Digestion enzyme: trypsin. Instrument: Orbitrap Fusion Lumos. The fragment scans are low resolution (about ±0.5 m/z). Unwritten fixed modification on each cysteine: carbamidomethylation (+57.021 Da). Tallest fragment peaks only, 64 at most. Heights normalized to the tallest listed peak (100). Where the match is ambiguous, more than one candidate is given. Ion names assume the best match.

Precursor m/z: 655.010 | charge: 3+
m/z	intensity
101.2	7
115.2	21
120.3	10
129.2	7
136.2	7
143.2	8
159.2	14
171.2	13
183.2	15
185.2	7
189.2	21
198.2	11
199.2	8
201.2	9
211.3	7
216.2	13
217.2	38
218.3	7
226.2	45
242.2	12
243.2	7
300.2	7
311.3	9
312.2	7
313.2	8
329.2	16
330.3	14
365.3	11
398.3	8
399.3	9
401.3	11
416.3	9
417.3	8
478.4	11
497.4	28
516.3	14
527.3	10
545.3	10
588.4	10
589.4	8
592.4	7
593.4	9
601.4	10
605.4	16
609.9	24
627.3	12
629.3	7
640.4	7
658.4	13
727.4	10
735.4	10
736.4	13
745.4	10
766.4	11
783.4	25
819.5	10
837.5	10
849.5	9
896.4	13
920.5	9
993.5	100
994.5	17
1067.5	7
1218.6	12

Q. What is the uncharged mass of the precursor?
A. Take the m/z, subtract 1.00728, multiply what remains by 3, and you get 1962.008 Da.

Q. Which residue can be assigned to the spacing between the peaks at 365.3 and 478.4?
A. It works out to 113.1, which fits leucine or isoleucine (L/I) (residue mass 113.1).

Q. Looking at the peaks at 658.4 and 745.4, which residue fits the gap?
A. The gap is 87.0, which matches serine (S), residue mass 87.0.

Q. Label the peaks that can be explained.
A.
| m/z | ion |
|---|---|
| 365.3 | y3 |
| 183.2 | y3^2 |
| 478.4 | y4 |
| 593.4 | y5 |
| 783.4 | y6 |
| 896.4 | y7 |
| 993.5 | y8 |
| 497.4 | y8^2 |
| 1218.6 | y10 |
| 609.9 | y10^2 |
| 217.2 | b2 |
| 545.3 | b5 |
| 658.4 | b6 |
| 745.4 | b7 |
| 1067.5 | b10 |
| 129.2 | y1-18 |
| 201.2 | y2-17 |
| 766.4 | y6-17 |
| 399.3 | b4-18 |
| 527.3 | b5-18 |
| 640.4 | b6-18 |
| 727.4 | b7-18 |
| 189.2 | a2 |
| 120.3 | Imm-F |
| 994.5 | y8 M+1 |

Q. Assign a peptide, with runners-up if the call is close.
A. SELSQLSPQPLW(+3.99)DIFAK, fairly high, 90%

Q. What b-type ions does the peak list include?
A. b2, b5, b6, b7 and b10.

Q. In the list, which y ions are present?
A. y3, y4, y5, y6, y7, y8 and y10.

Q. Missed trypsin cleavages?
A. The peptide contains none.

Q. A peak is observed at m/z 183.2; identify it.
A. The signal at m/z 183.2 corresponds to y3^2, namely the last 3 residues (FAK), charge 2+.